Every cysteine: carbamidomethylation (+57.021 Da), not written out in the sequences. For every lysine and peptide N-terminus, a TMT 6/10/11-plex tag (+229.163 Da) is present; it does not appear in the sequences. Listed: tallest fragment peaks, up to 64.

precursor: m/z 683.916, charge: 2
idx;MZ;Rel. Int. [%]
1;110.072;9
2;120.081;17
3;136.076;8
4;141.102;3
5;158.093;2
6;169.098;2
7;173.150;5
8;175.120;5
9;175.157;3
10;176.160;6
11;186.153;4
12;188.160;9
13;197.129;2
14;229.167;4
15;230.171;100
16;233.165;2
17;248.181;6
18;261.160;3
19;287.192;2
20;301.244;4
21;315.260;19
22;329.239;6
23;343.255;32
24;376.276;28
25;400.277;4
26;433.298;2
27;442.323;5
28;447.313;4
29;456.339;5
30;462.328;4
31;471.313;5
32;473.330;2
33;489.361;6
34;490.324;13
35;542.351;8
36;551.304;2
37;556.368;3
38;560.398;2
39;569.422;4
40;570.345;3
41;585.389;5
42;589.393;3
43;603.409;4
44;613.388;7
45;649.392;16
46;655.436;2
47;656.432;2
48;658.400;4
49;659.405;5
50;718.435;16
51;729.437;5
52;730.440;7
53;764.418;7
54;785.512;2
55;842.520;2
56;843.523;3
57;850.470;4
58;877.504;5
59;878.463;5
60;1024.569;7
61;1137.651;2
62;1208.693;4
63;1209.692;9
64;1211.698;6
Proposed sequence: LFLDCLK (prob. 0.99)
Mods: only the fixed ones; Explained intensity: 58%; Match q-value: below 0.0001; Source protein: Protein zer-1 homolog (Zer1, Q80ZJ6); Protein positions: 586-592
Peak annotations: {"F immonium": 120.081, "whole tag": 230.171, "a1": 315.260, "b1": 343.255, "y1": 376.276, "a2": 462.328, "y2": 489.361, "b2": 490.324, "b3": 603.409, "y3": 649.392, "b4": 718.435, "y4": 764.418, "a5": 850.470, "y5": 877.504, "b5": 878.463, "y6": 1024.569}

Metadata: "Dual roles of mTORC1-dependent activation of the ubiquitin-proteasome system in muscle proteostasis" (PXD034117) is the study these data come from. The sample was obtained from Mus musculus. Experimental condition: material: skeletal muscle. Protein cleavage by trypsin. What were the spectra measured on? Q Exactive HF.